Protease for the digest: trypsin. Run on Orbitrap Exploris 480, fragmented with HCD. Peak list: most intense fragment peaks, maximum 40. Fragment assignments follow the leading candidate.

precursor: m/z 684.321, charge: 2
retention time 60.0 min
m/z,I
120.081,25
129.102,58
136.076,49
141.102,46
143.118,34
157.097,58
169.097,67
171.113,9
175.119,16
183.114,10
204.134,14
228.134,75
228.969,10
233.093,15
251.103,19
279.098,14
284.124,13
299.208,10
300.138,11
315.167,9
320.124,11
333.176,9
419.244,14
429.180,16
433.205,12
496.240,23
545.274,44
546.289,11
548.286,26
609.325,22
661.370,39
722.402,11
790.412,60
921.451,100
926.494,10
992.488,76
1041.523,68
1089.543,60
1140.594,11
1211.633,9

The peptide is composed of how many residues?
The peptide has 11 residues.

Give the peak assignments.
175.119 = y1; 419.244 = y3; 548.286 = y4; 661.370 = y5; 790.412 = y6; 921.451 = y7; 992.488 = y8; 1089.543 = y9; 545.274 = y9 2+; 279.098 = b2; 429.180 = b4-H2O; 251.103 = a2; 141.102 = int(PA-CO); 169.097 = int(PA); 284.124 = int(DPA); 300.138 = int(PAM); 136.076 = imm(Y)

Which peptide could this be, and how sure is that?
YDPAMEIELMR - very high, 99%